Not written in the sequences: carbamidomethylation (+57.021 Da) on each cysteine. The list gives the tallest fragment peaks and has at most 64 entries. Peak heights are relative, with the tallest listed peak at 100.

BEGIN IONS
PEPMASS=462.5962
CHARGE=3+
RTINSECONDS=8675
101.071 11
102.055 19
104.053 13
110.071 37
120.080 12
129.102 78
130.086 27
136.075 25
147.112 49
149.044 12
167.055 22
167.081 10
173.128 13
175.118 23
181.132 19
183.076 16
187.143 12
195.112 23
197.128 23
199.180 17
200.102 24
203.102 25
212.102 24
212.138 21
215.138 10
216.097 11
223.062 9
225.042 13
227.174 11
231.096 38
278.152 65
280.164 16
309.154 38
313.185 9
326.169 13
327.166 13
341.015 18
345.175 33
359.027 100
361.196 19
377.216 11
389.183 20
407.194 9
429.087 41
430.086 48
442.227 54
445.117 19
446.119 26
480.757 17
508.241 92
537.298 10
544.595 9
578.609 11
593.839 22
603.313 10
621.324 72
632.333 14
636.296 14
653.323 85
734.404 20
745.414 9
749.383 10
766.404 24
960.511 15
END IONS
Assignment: AQLLSQLEEAKR
Assignment confidence: fairly high
Alternatives: none
Formula: C59H104N18O20
Calculated mass: 1384.7674 Da
Error: -0.5 ppm
Order taken from the database: A1-Q2, S5-Q6, E8-K11
Fragment ions: y(1) (175.118); y(5) (632.333); y(6) (745.414); y(8) (960.511); y(8)²⁺ (480.757); y(9)²⁺ (537.298); y(10)²⁺ (593.839); b(2) (200.102); b(3) (313.185); b(2)-NH3 (183.076); Q immonium (101.071); E immonium (102.055)

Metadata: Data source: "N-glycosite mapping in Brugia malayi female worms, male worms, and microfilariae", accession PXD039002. The analysed material came from Brugia malayi. Experimental condition: material: whole worms; time: adult male; treatment: PNGase F deglycosylation in 18O water; extract: total tryptic peptides (no enrichment). Digestion enzyme: trypsin. The instrument in this experiment was Q Exactive.